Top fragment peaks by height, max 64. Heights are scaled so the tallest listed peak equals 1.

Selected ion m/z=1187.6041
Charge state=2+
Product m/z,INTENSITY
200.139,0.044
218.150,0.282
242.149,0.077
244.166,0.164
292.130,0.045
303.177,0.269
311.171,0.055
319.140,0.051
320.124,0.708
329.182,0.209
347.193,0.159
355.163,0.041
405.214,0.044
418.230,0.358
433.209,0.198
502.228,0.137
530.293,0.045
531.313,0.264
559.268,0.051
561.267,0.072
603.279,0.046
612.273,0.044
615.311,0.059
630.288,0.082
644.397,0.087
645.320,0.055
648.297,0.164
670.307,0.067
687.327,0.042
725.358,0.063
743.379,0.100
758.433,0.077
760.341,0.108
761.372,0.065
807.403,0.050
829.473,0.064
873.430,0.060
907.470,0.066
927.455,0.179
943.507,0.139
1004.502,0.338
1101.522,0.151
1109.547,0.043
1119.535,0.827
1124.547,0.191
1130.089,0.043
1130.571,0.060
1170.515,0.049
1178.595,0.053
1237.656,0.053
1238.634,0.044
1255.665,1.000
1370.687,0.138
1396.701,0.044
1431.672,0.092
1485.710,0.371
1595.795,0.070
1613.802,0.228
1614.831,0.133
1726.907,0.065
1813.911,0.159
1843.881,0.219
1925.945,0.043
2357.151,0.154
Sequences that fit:
#1 NGFIQSLKDDPSQS(+27.99)ANLLAEAK - 0.20
#2 NGFIQSLKDDPS(+27.99)QSANLLAEAK - 0.15
Localization is not certain.
Ion assignments (first sequence): y2-H2O (200.14), y2 (218.15), b3 (319.14), y3-H2O (329.18), y3 (347.19), y4 (418.23), y5 (531.31), b6-NH3 (630.29), y6 (644.40), b7-NH3 (743.38), y7 (758.43), y8 (829.47), b10-NH3 (1101.52), y21^2 (1130.57), parent-H2O^2 (1178.60), y12-H2O (1238.63), b17 (1843.88), y18-NH3 (1925.95)

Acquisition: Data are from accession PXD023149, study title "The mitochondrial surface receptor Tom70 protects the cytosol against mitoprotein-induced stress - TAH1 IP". The sample comes from Saccharomyces cerevisiae. Enzyme used for proteolysis: trypsin. Instrument used: Q Exactive HF. These are deconvoluted peaks, so an ion of higher charge, the precursor included, can appear at its 1+ m/z.